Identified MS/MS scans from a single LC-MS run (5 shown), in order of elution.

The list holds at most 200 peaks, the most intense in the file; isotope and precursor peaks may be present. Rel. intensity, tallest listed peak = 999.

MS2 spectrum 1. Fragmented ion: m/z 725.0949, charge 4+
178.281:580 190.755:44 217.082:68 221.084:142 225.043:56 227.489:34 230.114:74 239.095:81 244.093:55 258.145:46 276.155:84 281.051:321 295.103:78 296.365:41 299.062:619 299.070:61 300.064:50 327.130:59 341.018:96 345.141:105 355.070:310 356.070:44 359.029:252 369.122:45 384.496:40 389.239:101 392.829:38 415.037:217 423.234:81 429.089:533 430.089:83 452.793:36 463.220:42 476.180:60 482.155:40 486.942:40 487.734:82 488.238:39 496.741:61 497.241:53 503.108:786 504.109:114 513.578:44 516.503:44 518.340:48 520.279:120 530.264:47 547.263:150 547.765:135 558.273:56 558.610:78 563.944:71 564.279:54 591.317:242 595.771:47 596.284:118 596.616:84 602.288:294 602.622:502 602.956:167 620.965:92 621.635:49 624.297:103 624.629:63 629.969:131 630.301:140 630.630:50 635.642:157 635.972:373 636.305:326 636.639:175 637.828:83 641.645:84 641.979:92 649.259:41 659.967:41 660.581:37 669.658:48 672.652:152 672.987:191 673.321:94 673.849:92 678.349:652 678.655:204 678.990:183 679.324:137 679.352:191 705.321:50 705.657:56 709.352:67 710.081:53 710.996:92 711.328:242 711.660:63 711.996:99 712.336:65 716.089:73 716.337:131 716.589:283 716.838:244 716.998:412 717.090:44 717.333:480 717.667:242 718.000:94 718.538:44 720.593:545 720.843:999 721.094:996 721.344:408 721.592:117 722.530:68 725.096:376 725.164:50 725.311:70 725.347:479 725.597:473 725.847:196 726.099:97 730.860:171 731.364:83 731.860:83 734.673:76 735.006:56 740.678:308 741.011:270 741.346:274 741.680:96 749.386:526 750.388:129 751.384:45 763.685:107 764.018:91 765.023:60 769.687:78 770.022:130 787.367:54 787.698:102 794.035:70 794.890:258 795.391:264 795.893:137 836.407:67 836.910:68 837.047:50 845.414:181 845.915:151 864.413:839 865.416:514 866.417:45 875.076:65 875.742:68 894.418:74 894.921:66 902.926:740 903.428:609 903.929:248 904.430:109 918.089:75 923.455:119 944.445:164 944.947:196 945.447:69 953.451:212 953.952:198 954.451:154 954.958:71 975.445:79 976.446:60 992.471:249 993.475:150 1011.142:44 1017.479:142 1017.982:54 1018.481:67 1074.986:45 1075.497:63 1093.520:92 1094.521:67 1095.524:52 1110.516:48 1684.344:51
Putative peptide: TAIHKQEDTHLADQTDTQDASAMIEK (almost certain)
PTMs: none | Precursor mass error: -0.1 ppm | Explained intensity: 66% | From protein: Uncharacterized protein YrvD (yrvD, O32045) | Observed mass: 2896.350 Da
Peak identities: 720.84 precursor-17^4+, 721.09 precursor-17^4+ iso1, 864.41 y8, 902.93 b16^2+, 678.35 y6, 903.43 b16^2+ iso1, 720.59 precursor-18^4+, 749.39 y7, 865.42 y8 iso1, 602.62 b16^3+ iso1, 717.33 b19^3+ iso1, 725.35 precursor^4+ iso1, 725.60 precursor^4+ iso2, 717.00 b19^3+, 721.34 precursor-17^4+ iso2, 725.10 precursor^4+, 635.97 b17^3+, 636.31 b17^3+ iso1, 740.68 b20^3+, 602.29 b16^3+, 741.35 b20^3+ iso2, 741.01 b20^3+ iso1, 795.39 b14^2+ iso1, 794.89 b14^2+, 992.47 y9, 903.93 b16^2+ iso2, 591.32 y5, 717.67 b19^3+ iso2, 953.45 b17^2+, 678.66 b18^3+, 953.95 b17^2+ iso1, 944.95 b17-18^2+ iso1, 725.85 precursor^4+ iso3, 678.99 b18^3+ iso1, 845.41 b15^2+, 636.64 b17^3+ iso2, 730.86 b13^2+, 602.96 b16^3+ iso2, 944.45 b17-18^2+, 954.45 b17^2+ iso2, 845.92 b15^2+ iso1, 993.48 y9 iso1, 547.26 y10^2+, 1017.48 b18^2+, 679.32 b18^3+ iso2, 795.89 b14^2+ iso2, 547.77 y10^2+ iso1, 770.02 b21^3+ iso1, 750.39 y7 iso1, 520.28 y4, 923.46 b8, 721.59 precursor-17^4+ iso3, 904.43 b16^2+ iso3, 345.14 DQT internal, 389.24 y3, 741.68 b20^3+ iso3, 718.00 b19^3+ iso3, 1093.52 y10, 276.16 y2, 637.83 b11^2+, 731.36 b13^2+ iso1, 731.86 b13^2+ iso2, 487.73 y9-18^2+, 423.23 b4, 975.45 y9-17, 769.69 b21^3+, 894.42 b16-17^2+, 230.11 QT internal, 563.94 b15^3+, 954.96 b17^2+ iso3, 945.45 b17-18^2+ iso2, 217.08 DT internal, 836.91 b15-18^2+ iso1, 836.41 b15-18^2+, 1018.48 b18^2+ iso2, 1094.52 y10 iso1, 894.92 b16-17^2+ iso1, 1075.50 b19^2+ iso1, 496.74 y9^2+, 976.45 y9-17 iso1, 327.13 DQT-18 internal, 244.09 DQ internal, 1017.98 b18^2+ iso1, 564.28 b15^3+ iso1, 497.24 y9^2+ iso1, 1095.52 y10 iso2, 837.05 b23^3+, 1110.52 b20^2+, 595.77 y11-18^2+, 530.26 b14^3+, 258.15 y2-18, 866.42 y8 iso2, 1074.99 b19^2+, 488.24 y9-18^2+ iso1

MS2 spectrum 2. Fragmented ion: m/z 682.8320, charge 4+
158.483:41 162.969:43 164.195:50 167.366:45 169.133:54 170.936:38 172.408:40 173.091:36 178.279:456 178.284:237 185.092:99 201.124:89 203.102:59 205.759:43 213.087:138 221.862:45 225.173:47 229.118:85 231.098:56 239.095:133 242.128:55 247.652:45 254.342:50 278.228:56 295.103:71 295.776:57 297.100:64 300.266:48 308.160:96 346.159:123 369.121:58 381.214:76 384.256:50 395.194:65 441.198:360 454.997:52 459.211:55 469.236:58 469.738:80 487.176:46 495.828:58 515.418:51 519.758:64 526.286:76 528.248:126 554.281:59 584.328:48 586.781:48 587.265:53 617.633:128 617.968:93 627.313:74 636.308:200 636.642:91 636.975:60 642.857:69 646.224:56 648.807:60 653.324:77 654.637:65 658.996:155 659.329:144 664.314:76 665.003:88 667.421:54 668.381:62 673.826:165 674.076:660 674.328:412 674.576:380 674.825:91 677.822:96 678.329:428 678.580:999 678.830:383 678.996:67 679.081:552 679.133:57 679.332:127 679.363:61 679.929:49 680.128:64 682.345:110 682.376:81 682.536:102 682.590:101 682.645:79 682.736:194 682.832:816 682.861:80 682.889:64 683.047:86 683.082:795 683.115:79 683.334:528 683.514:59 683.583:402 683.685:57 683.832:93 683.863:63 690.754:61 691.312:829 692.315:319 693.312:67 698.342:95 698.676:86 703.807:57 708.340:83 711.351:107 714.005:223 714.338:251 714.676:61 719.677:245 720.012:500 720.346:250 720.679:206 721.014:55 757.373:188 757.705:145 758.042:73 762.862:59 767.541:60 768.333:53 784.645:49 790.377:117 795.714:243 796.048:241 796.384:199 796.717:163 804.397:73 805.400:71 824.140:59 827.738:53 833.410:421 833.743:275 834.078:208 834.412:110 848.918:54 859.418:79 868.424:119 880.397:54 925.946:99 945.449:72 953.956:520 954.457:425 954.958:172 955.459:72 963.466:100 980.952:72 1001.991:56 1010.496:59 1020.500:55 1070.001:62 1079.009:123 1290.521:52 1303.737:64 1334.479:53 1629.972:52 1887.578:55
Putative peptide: ETIDIPVHLHTHDTSGNGIYM(+15.99)YAK (highly likely)
PTMs: oxidation on M21 | Precursor mass error: +1.0 ppm | Explained intensity: 49% | From protein: Pyruvate carboxylase (pyc, Q9KWU4) | Observed mass: 2727.299 Da
Peak identities: 678.58 precursor-17^4+, 691.31 y5, 682.83 precursor^4+, 679.08 precursor-17^4+ iso2, 953.96 b18-18^2+, 720.01 y19^3+ iso1, 678.33 precursor-18^4+, 954.46 b18-18^2+ iso1, 833.41 y22^3+, 678.83 precursor-17^4+ iso1, 441.20 b4-18, 692.32 y5 iso1, 833.74 y22^3+ iso1, 720.35 y19^3+ iso2, 719.68 y19^3+, 795.71 y21^3+, 796.05 y21^3+ iso1, 834.08 y22^3+ iso2, 720.68 y19^3+ iso3, 796.38 y21^3+ iso2, 757.37 y20^3+, 954.96 b18-18^2+ iso2, 796.72 y21^3+ iso3, 757.71 y20^3+ iso1, 213.09 b2-18, 679.33 precursor-17^4+ iso3, 528.25 y4, 346.16 y5^2+, 1079.01 y19^2+, 868.42 b16-18^2+, 834.41 y22^3+ iso3, 201.12 y2-17, 229.12 ID internal, 381.21 y3, 627.31 y5-64, 758.04 y20^3+ iso2, 804.40 y6, 980.95 y17^2+, 955.46 b18-18^2+ iso3, 805.40 y6 iso1, 1070.00 y19-18^2+, 203.10 a2, 554.28 b5-18, 1010.50 b19-18^2+, 231.10 b2, 459.21 b4, 848.92 b15^2+, 584.33 PVHLH internal

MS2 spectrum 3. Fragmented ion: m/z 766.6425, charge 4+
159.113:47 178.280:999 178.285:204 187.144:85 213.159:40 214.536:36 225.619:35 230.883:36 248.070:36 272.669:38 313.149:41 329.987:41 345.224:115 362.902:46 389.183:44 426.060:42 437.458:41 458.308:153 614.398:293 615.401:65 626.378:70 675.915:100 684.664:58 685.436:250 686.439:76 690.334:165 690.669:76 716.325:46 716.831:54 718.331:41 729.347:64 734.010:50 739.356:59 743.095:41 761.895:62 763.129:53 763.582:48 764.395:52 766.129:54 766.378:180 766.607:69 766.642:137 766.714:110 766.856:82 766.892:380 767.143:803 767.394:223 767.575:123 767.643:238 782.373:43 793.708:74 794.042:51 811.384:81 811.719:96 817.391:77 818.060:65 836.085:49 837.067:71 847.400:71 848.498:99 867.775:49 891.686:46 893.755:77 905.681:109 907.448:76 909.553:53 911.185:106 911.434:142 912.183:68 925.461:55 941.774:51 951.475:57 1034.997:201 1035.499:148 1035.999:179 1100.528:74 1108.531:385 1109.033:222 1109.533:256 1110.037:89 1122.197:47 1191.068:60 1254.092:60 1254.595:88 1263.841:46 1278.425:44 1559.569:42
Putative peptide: TM(+15.99)GIHHITAIVGHPQENTDFYAGVLGLR (highly likely)
PTMs: oxidation on M2 | Precursor mass error: +0.4 ppm | Explained intensity: 49% | From protein: Putative ring-cleaving dioxygenase MhqO (mhqO, P96693) | Observed mass: 3062.541 Da
Peak identities: 767.14 precursor^4+ iso2, 1108.53 b20^2+, 766.89 precursor^4+ iso1, 614.40 y6, 1109.53 b20^2+ iso2, 685.44 y7, 767.39 precursor^4+ iso3, 1109.03 b20^2+ iso1, 1035.00 b19^2+, 1036.00 b19^2+ iso2, 690.33 b19^3+, 458.31 y4, 1035.50 b19^2+ iso1, 766.64 precursor^4+, 345.22 y3, 848.50 y8, 1110.04 b20^2+ iso3, 1254.60 b23^2+ iso1, 817.39 b22^3+, 686.44 y7 iso1, 690.67 b19^3+ iso1, 907.45 b8, 793.71 b21^3+, 615.40 y6 iso1, 1254.09 b23^2+, 739.36 b20^3+, 794.04 b21^3+ iso1

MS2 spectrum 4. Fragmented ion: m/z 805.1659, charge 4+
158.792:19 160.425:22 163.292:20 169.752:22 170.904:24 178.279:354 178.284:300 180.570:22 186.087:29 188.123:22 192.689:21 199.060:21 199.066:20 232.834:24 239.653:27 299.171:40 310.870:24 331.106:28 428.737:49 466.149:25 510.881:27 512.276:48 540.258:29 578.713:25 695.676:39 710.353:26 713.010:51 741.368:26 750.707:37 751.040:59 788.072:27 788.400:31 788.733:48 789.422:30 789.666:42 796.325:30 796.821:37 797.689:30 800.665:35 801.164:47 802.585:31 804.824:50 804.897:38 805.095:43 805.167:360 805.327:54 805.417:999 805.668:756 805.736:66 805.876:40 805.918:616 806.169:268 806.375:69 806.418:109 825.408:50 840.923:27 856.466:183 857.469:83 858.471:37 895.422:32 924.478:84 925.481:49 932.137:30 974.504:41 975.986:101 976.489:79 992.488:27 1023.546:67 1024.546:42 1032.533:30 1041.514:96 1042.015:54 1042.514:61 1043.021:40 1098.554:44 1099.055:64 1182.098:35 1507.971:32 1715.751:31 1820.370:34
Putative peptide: ANLKPGDEVVITYM(+15.99)EHHANIIPWQQAVK (highly likely)
PTMs: oxidation on M14 | Precursor mass error: -1.4 ppm | Explained intensity: 58% | From protein: Cysteine desulfurase SufS (sufS, O32164) | Observed mass: 3216.634 Da
Peak identities: 805.42 precursor^4+ iso1, 805.67 precursor^4+ iso2, 805.92 precursor^4+ iso3, 805.17 precursor^4+, 856.47 y7, 1041.51 y17^2+, 924.48 b9, 857.47 y7 iso1, 1023.55 b10, 1042.51 y17^2+ iso2, 1042.02 y17^2+ iso1, 825.41 b8, 925.48 b9 iso1, 428.74 y7^2+, 512.28 b10^2+, 788.73 b21^3+ iso2, 1024.55 b10 iso1, 1043.02 y17^2+ iso3, 299.17 b3, 858.47 y7 iso2, 800.67 precursor-18^4+, 788.40 b21^3+ iso1, 540.26 PWQQ internal, 186.09 b2, 788.07 b21^3+

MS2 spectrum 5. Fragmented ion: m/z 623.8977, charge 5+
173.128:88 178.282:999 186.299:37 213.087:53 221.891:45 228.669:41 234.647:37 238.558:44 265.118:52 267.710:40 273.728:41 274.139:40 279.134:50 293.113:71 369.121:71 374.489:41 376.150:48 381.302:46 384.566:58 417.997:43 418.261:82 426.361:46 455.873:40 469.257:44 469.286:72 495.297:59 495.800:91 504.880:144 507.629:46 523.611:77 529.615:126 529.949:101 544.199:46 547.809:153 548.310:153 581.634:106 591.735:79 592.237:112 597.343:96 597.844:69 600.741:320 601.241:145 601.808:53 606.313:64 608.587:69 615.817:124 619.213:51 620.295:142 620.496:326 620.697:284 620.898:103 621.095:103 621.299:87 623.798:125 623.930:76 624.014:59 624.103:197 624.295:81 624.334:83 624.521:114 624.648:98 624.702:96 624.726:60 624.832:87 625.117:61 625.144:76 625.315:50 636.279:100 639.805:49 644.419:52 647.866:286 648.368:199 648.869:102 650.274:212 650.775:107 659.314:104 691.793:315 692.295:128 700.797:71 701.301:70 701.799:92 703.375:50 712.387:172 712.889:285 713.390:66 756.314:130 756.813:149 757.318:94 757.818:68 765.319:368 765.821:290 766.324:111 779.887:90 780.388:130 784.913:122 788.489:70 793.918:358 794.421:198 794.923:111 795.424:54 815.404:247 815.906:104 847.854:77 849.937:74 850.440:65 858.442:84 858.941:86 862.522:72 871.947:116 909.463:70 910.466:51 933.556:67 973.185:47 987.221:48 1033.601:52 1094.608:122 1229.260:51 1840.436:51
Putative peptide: AYNHDM(+15.99)HDSLVTEYETVYETLEALKK (highly likely)
PTMs: oxidation on M6 | Precursor mass error: +0.9 ppm | Explained intensity: 53% | From protein: Pyrophosphatase PpaX (ppaX, A0A8I1WE62) | Observed mass: 3114.452 Da
Peak identities: 765.32 b13^2+, 793.92 y13^2+, 620.50 precursor-17^5+, 600.74 b10^2+, 691.79 b12-18^2+, 765.82 b13^2+ iso1, 647.87 y11^2+, 712.89 y12^2+ iso1, 620.70 precursor-17^5+ iso1, 650.27 b11^2+, 648.37 y11^2+ iso1, 794.42 y13^2+ iso1, 712.39 y12^2+, 547.81 y9^2+, 548.31 y9^2+ iso1, 756.81 b13-17^2+, 601.24 b10^2+ iso1, 620.30 precursor-18^5+, 756.31 b13-18^2+, 692.30 b12-18^2+ iso1, 529.62 y13^3+, 784.91 y13-18^2+, 1094.61 y9, 592.24 b10-18^2+ iso1, 766.32 b13^2+ iso2, 794.92 y13^2+ iso2, 650.78 b11^2+ iso1, 620.90 precursor-17^5+ iso2, 621.10 precursor-17^5+ iso3, 648.87 y11^2+ iso2, 529.95 y13^3+ iso1, 597.34 y10^2+, 757.32 b13-17^2+ iso1, 701.80 b12^2+ iso2, 858.94 y14^2+ iso1, 858.44 y14^2+, 591.74 b10-18^2+, 700.80 b12^2+, 293.11 EY internal, 701.30 b12^2+ iso1, 597.84 y10^2+ iso1, 757.82 b13-17^2+ iso2, 713.39 y12^2+ iso2, 606.31 y15^3+, 795.42 y13^2+ iso3, 265.12 EY-28 internal, 544.20 b9^2+

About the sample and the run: Sample: Bacillus subtilis subsp. subtilis str. 168. In-cell crosslinking mass spectrometry with the cleavable crosslinker DSSO was used to map protein-protein interactions in Bacillus subtilis. For this dataset the soluble proteome of crosslinked cells was separated by protein size exclusion chromatography into pools, each digested, with crosslinked peptides enriched and fractionated by cation exchange and peptide size exclusion chromatography before LC-MS; results were used to validate AlphaFold-Multimer models. Recorded for this sample: strain: 168; material: cells, soluble proteome; treatment: in-cell crosslinking with DSSO; extract: crosslinked peptides enriched by cation exchange and size exclusion chromatography. Protease used: trypsin. Mass spectrometer: Orbitrap Fusion Lumos.